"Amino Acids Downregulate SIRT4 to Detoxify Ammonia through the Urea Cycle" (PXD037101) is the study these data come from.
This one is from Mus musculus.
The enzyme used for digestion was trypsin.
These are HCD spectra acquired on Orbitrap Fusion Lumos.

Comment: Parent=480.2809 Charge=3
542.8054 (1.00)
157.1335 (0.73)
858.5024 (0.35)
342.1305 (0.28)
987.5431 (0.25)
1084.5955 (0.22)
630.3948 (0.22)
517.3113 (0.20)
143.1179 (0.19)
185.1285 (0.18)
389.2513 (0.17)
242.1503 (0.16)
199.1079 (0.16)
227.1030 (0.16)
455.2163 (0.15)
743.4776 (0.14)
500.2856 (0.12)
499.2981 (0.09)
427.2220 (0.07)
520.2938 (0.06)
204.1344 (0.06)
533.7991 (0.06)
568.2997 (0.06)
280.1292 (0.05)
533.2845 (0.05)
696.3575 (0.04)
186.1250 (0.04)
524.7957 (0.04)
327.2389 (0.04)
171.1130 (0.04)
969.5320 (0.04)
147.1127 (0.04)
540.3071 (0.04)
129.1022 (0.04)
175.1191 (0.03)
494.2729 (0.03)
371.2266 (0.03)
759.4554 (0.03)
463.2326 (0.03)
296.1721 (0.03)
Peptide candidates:
1) AIGLPEDLIQK[Carbamidomethyl]GK | 0.90
Modified residues: carbamidomethylation on K11 | Monoisotopic mass: 1437.8191 Da | Matched intensity: 91% | Cleavages seen: 11 of 12 | From protein: Fatty acid-binding protein, liver (Fabp1, P12710) | Location: 21-33 | Protein's organism: Mus musculus | Neutral mass: 1437.821 Da | Order not shown by the fragments: A1-I2
Explained peaks:
- y1-H2O, 129.1022
- int(IG-CO), 143.1179
- y1, 147.1127
- a2, 157.1335
- int(IG), 171.1130
- b2, 185.1285
- y2-H2O, 186.1250
- int(PE-CO), 199.1079
- y2, 204.1344
- int(PE), 227.1030
- b3, 242.1503
- int(PED), 342.1305
- y3, 389.2513
- int(LPED), 455.2163
- y8^2+, 494.2729
- y4-H2O, 499.2981
- y4-NH3, 500.2856
- y4, 517.3113
- y9-H2O^2+, 533.7991
- y9^2+, 542.8054
- int(PEDLI), 568.2997
- y5, 630.3948
- b7, 696.3575
- y6, 743.4776
- y7, 858.5024
- y8-H2O, 969.5320
- y8, 987.5431
- y9, 1084.5955